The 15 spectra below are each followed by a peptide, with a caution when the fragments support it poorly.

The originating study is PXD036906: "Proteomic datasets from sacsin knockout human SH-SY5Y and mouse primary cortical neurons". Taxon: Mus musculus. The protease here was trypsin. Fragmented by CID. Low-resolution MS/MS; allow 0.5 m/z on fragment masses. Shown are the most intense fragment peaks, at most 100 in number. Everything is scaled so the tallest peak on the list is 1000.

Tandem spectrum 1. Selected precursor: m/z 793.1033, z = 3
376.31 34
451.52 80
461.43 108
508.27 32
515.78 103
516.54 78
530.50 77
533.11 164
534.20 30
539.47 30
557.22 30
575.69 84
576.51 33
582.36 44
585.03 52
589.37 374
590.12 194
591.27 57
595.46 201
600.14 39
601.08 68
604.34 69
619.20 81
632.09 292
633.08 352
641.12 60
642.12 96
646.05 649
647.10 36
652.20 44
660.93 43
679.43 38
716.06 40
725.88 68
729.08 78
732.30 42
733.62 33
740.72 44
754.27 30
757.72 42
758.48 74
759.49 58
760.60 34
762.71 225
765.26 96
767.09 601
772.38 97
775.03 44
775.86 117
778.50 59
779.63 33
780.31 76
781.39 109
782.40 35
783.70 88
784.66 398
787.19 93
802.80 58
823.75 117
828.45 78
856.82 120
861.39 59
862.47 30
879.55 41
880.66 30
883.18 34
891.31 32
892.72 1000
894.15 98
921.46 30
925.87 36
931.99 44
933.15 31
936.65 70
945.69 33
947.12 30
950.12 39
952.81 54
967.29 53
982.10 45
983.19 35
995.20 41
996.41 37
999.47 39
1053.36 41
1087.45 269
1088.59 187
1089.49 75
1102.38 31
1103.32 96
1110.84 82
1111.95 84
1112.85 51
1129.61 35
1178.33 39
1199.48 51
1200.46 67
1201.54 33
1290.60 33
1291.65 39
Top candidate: [+229.1629]-SNK[+229.1629]LEFLPEEIGQMQR
Reliability: 30%
Other possibilities: none of these (70%)
Matched peaks:
ion	m/z
y5	619.20
y6	732.30
y7	861.39
y9	1087.45
b5++	515.78
b6++	589.37
b7++	646.05
b10++	823.75
y7 isotope	862.47
y9 isotope	1088.59

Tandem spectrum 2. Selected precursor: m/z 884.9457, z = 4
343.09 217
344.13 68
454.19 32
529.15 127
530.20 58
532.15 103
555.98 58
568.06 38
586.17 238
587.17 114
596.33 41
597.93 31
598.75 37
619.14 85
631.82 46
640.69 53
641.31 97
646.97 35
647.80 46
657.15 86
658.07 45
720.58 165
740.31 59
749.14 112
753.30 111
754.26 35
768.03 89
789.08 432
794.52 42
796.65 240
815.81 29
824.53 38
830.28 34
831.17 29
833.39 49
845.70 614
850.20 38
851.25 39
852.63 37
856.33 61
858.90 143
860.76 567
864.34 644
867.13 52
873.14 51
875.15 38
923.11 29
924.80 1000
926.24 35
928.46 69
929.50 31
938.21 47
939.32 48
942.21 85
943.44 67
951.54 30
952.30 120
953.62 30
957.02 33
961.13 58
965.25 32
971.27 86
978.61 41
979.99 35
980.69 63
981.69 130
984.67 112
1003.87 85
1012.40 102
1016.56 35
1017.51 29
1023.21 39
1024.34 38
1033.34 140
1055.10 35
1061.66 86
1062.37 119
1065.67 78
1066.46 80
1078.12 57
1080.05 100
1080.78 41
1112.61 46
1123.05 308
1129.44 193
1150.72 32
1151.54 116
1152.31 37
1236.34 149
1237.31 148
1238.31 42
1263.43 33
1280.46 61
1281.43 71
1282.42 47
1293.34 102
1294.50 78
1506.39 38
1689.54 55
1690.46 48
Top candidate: [+229.1629]-TLDGEAGS[+79.9663]PVGPDALPADGQVPATQLLAGWPAR
Reliability: 85%
Other possibilities: none of these (15%)
PTMs: a TMT 6/10/11-plex tag on the N-terminus and phosphorylation on S8; Elemental formula: C150[13C]4H244N40[15N]O52P; Cleavages seen: 11 of 32
Matched peaks:
ion	m/z
y3	343.09
y4	529.15
y5	586.17
y6	657.15
y10	1112.61
y12	1280.46
y18++	924.80
y20++	1016.56
y22++	1123.05
y23++	1151.54
b10	1236.34
b11	1293.34
b14++	789.08
b15	1689.54
b15++	845.70
b21++	1129.44
b8-H3PO4	942.21
a8	1012.40
y7-NH3 or b13++	753.30
p-H3PO4++++	860.76
y4 isotope	530.20
y5 isotope	587.17
y6 isotope	658.07
b11 isotope	1294.50
b15 isotope	1690.46

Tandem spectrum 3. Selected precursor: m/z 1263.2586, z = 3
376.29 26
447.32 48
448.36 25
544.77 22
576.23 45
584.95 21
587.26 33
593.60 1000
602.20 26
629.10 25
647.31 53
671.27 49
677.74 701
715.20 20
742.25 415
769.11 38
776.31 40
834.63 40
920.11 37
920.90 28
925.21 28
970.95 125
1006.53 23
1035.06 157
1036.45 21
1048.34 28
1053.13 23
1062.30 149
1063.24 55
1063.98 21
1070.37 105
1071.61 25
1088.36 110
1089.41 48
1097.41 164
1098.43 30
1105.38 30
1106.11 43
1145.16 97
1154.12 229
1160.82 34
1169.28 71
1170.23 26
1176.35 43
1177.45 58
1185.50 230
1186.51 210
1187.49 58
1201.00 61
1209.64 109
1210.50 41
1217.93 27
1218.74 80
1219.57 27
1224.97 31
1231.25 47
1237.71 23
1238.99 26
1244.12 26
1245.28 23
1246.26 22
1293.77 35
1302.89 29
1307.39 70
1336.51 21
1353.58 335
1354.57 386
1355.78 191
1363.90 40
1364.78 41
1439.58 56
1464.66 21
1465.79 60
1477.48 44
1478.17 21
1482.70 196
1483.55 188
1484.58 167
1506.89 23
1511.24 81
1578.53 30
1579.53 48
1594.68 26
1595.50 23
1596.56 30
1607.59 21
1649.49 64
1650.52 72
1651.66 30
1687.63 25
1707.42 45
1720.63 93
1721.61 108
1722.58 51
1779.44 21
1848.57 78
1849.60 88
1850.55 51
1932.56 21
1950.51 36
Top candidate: [+229.1629]-GEGES[+79.9663]PPVNGTDEAAGATGDAIEPAPPSQEAEAK[+229.1629]
Reliability: 98%
PTMs: a TMT 6/10/11-plex tag on the N-terminus, phosphorylation on S5 and a TMT 6/10/11-plex tag on K34; Elemental formula: C150[13C]8H250N39[15N]2O64P; Cleavages seen: 17 of 33
Matched peaks:
ion	m/z
y1	376.29
y2	447.32
y3	576.23
y4	647.31
y5	776.31
y8++	544.77
y9	1185.50
y9++	593.60
y11	1353.58
y11++	677.74
y12	1482.70
y12++	742.25
y17++	970.95
b4	602.20
b5	769.11
b8	1062.30
b9	1176.35
b13	1578.53
b14	1649.49
b15	1720.63
y12-H2O	1464.66
y23-H2O++	1218.74
y26-H2O++	1354.57
b5-H3PO4	671.27
y20++ or y8-H2O	1070.37
y8 or b21-H2O++	1088.36
b21++ or y21-NH3++	1097.41
b8 isotope	1063.24
y9 isotope	1186.51
y12 isotope	1483.55
b14 isotope	1650.52
b15 isotope	1721.61

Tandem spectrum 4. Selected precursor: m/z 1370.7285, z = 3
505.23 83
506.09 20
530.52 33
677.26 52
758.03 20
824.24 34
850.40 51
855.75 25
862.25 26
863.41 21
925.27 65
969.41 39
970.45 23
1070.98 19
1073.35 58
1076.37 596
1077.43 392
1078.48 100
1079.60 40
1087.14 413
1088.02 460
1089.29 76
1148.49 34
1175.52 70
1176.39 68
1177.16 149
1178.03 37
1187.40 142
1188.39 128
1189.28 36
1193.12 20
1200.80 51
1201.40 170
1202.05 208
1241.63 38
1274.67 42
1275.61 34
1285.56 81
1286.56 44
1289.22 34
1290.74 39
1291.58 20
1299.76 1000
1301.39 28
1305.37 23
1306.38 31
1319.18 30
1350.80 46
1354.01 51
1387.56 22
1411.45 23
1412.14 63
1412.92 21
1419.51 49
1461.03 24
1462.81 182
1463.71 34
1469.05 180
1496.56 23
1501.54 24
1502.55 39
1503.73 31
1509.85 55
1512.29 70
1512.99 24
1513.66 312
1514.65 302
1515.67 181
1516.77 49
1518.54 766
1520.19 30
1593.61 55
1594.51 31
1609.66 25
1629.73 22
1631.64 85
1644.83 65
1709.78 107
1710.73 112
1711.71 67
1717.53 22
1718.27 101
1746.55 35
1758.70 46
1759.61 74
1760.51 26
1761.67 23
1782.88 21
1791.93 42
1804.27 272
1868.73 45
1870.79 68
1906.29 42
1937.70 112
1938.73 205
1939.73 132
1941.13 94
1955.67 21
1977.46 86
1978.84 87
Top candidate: [+229.1629]-AASAFFTYVSLNQEGK[+229.1629]PMPVPQLVPETEDEK[+229.1629]
Reliability: 99%
PTMs: a TMT 6/10/11-plex tag on the N-terminus, a TMT 6/10/11-plex tag on K16 and a TMT 6/10/11-plex tag on K31; Elemental formula: C178[13C]12H296N39[15N]3O56S; Cleavages seen: 15 of 30
Matched peaks:
ion	m/z
y2	505.23
y5	850.40
y7	1076.37
y8	1175.52
y11	1513.66
y13	1709.78
b5	677.26
b6	824.24
b7	925.27
b9	1187.40
b10	1274.67
b11	1387.56
b13	1629.73
b14	1758.70
b16++	1087.14
b18++	1201.40
y2 isotope	506.09
y7 isotope	1077.43
b9 isotope	1188.39
b10 isotope	1275.61
y11 isotope	1514.65
y13 isotope	1710.73

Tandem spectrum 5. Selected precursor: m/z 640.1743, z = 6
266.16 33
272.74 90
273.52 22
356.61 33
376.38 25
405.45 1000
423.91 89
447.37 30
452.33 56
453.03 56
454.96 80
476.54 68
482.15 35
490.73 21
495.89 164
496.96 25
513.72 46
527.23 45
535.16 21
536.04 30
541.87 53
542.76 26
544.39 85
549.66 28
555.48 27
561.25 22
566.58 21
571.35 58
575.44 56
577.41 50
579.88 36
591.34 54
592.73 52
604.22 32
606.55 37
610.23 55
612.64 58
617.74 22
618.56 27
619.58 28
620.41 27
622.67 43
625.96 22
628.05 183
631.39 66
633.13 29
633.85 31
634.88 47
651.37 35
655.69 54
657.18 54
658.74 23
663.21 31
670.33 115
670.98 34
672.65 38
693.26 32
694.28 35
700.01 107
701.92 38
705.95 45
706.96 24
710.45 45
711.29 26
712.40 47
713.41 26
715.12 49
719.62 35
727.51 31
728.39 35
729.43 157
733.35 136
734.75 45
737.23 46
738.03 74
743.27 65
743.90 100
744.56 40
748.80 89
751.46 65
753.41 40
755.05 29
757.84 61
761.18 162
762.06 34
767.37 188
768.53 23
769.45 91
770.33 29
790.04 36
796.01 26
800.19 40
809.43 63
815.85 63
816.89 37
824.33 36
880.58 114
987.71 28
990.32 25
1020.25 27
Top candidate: [+229.1629]-DVFAALGSPAPATGASGQASELAPSTADSAVPPAPAK[+229.1629]
Reliability: 90%
PTMs: a TMT 6/10/11-plex tag on the N-terminus and a TMT 6/10/11-plex tag on K37; Elemental formula: C163[13C]8H273N41[15N]2O56; Cleavages seen: 8 of 36
Matched peaks:
ion	m/z
y2	447.37
y3	544.39
y3++	272.74
y5	712.40
y6	809.43
y6++	405.45
y14++	769.45
b5	733.35
b6++	423.91
b8++	495.89
y5 isotope	713.41

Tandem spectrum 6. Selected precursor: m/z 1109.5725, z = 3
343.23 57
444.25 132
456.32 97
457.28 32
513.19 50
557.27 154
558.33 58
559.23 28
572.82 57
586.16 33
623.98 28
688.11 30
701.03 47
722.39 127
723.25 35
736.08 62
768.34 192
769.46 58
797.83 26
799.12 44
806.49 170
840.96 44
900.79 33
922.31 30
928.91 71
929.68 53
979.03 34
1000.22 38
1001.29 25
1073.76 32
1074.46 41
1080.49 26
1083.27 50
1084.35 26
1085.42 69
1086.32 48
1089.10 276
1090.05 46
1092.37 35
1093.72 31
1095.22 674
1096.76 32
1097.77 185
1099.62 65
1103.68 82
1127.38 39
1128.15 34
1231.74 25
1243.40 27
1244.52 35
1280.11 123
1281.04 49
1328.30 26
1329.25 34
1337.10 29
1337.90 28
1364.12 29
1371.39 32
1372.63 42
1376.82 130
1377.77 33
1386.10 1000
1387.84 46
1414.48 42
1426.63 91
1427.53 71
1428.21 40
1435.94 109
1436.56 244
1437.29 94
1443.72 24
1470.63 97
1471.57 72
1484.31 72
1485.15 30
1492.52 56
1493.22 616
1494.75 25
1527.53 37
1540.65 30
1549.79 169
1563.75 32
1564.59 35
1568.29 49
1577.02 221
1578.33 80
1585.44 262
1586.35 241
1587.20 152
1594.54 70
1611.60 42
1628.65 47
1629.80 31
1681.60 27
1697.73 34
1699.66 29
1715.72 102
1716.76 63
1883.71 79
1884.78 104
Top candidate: [+229.1629]-LLTPNPGYGTQVGTSPAPTTPTEEEDLRR
Reliability: 99%
PTMs: a TMT 6/10/11-plex tag on the N-terminus; Elemental formula: C141[13C]4H233N38[15N]O50; Cleavages seen: 14 of 28
Matched peaks:
ion	m/z
y3	444.25
y12	1443.72
y12++	722.39
y14	1611.60
y14++	806.49
y17++	928.91
y23++	1231.74
y24++	1280.11
y25++	1337.10
y26++	1386.10
y27++	1436.56
y28++	1493.22
b1	343.23
b2	456.32
b3	557.27
b5	768.34
b7	922.31
b8	1085.42
b12	1470.63
b14	1628.65
b15	1715.72
b28++	1577.02
y9-NH3	1127.38
y12-NH3	1426.63
y26-H2O++	1376.82
p-H2O+++	1103.68
b2 isotope	457.28
b3 isotope	558.33
b5 isotope	769.46
b8 isotope	1086.32
y12-NH3 isotope	1427.53
b12 isotope	1471.57
b14 isotope	1629.80
b15 isotope	1716.76

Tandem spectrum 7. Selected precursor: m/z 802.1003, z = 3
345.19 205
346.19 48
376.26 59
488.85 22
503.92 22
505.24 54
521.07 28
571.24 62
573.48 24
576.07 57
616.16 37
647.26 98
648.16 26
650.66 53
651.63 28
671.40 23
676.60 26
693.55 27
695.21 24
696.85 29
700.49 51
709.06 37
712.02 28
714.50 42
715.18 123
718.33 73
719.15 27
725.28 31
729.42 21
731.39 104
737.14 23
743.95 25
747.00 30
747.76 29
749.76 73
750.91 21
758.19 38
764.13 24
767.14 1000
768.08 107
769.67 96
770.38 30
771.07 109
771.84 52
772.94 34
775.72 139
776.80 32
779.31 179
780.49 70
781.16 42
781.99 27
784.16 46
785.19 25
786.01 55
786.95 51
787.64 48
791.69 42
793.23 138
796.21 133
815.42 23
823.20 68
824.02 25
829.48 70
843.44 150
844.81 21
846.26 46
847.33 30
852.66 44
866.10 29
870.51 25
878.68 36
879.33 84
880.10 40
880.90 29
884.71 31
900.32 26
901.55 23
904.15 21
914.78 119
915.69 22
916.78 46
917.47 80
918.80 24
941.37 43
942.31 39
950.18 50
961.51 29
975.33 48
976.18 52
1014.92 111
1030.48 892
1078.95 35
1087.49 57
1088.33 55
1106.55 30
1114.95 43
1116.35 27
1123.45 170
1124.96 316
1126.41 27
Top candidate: no reliable match

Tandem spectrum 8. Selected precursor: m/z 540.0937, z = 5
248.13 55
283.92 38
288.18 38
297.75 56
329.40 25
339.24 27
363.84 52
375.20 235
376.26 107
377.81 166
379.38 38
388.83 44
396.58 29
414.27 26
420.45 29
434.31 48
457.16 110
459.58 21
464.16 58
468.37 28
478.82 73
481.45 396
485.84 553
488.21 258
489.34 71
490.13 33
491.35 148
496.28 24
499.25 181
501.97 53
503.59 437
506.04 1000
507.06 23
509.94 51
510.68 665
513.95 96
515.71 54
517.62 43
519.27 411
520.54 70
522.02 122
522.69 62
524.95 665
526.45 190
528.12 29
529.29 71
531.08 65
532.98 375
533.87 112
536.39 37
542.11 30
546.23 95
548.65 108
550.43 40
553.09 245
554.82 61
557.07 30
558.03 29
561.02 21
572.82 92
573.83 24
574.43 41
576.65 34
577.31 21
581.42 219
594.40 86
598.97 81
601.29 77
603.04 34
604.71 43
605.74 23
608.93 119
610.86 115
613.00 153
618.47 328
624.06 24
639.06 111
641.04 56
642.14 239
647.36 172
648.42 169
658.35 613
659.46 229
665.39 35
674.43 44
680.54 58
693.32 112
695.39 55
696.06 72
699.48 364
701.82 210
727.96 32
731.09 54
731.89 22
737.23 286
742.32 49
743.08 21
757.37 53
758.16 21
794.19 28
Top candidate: no peptide assigned

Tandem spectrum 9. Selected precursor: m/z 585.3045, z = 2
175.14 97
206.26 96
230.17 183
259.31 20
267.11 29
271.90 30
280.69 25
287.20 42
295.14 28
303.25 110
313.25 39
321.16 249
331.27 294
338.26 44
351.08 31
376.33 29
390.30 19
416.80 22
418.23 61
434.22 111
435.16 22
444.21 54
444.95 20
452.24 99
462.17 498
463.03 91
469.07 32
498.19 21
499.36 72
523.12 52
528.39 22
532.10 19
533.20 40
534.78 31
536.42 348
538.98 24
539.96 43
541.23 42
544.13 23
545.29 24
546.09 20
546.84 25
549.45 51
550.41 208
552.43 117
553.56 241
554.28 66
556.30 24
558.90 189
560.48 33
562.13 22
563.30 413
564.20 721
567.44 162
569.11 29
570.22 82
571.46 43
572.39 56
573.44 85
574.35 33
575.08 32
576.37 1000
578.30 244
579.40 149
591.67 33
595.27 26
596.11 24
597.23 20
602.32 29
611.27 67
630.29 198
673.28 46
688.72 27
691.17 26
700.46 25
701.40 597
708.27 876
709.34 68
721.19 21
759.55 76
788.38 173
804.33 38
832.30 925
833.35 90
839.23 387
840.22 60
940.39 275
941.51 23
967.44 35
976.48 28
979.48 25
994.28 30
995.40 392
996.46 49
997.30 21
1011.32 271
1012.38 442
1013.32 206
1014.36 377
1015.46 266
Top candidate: [+229.1629]-TMPAAMYR
Reliability: 95%
PTMs: a TMT 6/10/11-plex tag on the N-terminus; Elemental formula: C48[13C]4H85N12[15N]O13S2; Cleavages seen: 7 of 7
Matched peaks:
ion	m/z
y1	175.14
y2	338.26
y3	469.07
y5	611.27
y6	708.27
y7	839.23
b1	331.27
b2	462.17
b4	630.29
b5	701.40
b6	832.30
b7	995.40
y2-NH3	321.16
y3-NH3	452.24
y4-NH3	523.12
b2-H2O	444.21
b3-H2O	541.23
a1	303.25
a2	434.22
p-H2O++	576.37
b2 isotope	463.03
y6 isotope	709.34
b6 isotope	833.35
y7 isotope	840.22
b7 isotope	996.46

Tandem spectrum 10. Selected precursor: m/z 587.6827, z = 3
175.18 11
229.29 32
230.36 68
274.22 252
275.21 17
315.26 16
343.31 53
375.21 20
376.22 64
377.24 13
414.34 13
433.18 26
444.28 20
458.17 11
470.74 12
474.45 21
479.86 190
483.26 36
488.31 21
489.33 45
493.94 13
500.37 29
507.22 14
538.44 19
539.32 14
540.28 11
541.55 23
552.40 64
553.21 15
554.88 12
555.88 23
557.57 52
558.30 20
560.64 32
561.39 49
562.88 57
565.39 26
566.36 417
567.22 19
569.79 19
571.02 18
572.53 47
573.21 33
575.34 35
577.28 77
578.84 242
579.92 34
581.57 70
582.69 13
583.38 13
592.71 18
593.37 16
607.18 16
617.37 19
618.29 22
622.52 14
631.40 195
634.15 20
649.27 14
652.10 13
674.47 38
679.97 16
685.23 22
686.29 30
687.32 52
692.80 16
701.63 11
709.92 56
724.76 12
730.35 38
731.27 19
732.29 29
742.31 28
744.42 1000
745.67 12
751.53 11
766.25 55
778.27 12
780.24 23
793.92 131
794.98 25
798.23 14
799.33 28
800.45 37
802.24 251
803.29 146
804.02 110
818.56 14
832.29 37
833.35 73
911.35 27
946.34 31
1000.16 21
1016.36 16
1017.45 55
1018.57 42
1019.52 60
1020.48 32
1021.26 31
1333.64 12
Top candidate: [+229.1629]-LAYPETK[+229.1629]PEVR
Reliability: 95%
PTMs: a TMT 6/10/11-plex tag on the N-terminus and a TMT 6/10/11-plex tag on K7; Elemental formula: C75[13C]8H135N17[15N]2O22; Cleavages seen: 6 of 10
Matched peaks:
ion	m/z
y2	274.22
y4	500.37
y6++	479.86
y10++	709.92
b1	343.31
b3	577.28
b7++	631.40
b9++	744.42
b10++	793.92
y4-NH3	483.26

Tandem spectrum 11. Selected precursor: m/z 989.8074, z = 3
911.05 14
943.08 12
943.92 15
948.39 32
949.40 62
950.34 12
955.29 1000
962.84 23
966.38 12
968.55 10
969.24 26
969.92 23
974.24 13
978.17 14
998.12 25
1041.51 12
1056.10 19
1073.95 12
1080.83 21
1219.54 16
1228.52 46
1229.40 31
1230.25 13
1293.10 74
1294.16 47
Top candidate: unidentified

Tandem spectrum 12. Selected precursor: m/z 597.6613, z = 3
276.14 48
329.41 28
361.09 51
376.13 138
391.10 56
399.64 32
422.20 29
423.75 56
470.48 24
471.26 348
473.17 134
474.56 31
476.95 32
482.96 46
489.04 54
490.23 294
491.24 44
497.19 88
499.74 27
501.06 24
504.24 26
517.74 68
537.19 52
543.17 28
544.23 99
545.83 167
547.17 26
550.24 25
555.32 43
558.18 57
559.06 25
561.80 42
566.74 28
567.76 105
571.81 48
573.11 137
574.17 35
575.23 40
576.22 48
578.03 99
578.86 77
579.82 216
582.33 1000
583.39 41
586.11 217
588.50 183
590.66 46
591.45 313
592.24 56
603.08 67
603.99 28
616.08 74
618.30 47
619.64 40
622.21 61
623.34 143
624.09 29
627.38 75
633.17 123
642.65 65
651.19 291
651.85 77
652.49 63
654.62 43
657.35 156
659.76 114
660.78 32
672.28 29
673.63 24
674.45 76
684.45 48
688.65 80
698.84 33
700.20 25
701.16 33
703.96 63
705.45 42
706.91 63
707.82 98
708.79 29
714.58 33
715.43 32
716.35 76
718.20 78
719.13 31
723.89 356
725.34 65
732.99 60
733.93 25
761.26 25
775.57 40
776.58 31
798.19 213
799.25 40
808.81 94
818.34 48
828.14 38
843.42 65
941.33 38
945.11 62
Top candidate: [+229.1629]-DIDPGAFQDLNK[+229.1629]
Reliability: 90%
PTMs: a TMT 6/10/11-plex tag on the N-terminus and a TMT 6/10/11-plex tag on K12; Elemental formula: C74[13C]8H129N17[15N]2O25; Cleavages seen: 6 of 11
Matched peaks:
ion	m/z
y1	376.13
y2	490.23
y4	718.20
y6++	497.19
y11++	723.89
b3	573.11
b6	798.19
b10++	651.19
b7++ or y2-NH3	473.17
p-H2O+++	591.45
y2 isotope	491.24
b3 isotope	574.17
y4 isotope	719.13
b6 isotope	799.25

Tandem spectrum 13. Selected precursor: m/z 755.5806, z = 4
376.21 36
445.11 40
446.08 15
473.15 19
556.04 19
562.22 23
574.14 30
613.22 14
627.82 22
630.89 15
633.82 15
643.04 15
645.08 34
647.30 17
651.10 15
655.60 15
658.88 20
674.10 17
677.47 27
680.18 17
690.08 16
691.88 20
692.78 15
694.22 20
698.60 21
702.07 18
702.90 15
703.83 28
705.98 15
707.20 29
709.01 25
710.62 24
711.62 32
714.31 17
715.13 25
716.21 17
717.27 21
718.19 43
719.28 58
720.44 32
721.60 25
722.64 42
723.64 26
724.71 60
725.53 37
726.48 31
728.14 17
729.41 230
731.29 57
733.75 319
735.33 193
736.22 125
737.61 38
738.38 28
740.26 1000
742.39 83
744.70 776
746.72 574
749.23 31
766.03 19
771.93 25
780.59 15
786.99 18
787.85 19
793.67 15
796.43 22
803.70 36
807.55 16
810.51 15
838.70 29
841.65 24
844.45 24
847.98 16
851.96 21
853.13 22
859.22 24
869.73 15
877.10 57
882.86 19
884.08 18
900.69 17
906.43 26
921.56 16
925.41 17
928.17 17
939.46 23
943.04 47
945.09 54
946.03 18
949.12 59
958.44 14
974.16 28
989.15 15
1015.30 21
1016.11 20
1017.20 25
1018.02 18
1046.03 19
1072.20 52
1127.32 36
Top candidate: unassigned

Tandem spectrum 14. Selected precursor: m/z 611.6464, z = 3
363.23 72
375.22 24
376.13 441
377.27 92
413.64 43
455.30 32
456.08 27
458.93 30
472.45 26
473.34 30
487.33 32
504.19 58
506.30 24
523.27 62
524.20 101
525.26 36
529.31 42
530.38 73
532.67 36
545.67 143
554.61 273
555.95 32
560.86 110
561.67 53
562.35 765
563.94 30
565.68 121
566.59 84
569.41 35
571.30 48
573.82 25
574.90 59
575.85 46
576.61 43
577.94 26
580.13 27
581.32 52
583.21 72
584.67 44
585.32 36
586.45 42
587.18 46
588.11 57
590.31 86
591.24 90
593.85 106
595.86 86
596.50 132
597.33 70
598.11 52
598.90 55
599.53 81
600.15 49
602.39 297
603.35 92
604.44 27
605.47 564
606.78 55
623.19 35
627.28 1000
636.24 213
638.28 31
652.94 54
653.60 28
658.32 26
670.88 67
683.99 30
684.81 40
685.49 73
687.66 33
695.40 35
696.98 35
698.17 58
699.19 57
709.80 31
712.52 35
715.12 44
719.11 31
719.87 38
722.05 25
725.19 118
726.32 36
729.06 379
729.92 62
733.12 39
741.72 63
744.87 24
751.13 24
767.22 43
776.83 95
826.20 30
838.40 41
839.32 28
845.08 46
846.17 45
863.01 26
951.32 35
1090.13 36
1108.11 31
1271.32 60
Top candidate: none found

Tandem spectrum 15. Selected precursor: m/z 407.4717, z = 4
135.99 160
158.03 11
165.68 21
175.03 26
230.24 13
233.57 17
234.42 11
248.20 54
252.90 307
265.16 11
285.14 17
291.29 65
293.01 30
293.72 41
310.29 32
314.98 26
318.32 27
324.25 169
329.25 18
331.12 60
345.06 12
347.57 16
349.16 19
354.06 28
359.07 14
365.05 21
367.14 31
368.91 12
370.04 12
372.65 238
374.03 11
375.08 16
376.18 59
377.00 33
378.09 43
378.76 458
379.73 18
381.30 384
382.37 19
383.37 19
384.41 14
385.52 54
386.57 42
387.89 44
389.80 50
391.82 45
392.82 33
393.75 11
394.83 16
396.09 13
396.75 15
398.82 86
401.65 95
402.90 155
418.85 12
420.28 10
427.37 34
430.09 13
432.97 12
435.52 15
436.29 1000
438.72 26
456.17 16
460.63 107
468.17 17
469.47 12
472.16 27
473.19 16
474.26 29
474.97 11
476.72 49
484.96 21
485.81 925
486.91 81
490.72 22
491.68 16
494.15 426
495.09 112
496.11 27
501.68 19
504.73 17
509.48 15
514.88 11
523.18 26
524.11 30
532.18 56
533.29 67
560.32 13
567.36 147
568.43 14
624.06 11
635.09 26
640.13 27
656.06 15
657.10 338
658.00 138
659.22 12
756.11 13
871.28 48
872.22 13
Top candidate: unidentified